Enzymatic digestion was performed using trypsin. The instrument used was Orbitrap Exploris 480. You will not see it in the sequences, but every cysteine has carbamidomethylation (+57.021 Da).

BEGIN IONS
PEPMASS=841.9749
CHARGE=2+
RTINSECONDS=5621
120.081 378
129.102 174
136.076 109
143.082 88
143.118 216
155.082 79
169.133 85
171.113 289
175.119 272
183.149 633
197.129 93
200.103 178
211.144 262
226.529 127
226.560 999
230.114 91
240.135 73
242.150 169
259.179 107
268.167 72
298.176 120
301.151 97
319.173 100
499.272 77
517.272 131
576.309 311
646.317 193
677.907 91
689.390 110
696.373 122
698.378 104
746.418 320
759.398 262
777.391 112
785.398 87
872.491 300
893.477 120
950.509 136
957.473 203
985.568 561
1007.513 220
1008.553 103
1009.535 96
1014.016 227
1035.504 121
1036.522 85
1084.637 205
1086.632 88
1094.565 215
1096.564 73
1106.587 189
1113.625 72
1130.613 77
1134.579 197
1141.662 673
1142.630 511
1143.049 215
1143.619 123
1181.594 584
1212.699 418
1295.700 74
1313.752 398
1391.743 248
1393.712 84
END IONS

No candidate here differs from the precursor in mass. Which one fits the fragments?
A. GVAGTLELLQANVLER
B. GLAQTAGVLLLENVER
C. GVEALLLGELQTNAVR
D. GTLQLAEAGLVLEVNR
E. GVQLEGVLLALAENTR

GLAQTAGVLLLENVER, candidate B. Matching b and y ions: 1 for A, 13 for B, 1 for C, 3 for D and 1 for E.

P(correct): 99%
Peak annotations: y10 = 1141.662; y8 = 985.568; y11 = 1212.699; y12 = 1313.752; y7 = 872.491; b2 = 171.113; y1 = 175.119; y6 = 759.398; a2 = 143.118; y9 = 1084.637; y5 = 646.317; b3 = 242.150; y4 = 517.272; b8 = 698.378; internal AQT = 301.151; internal TAG = 230.114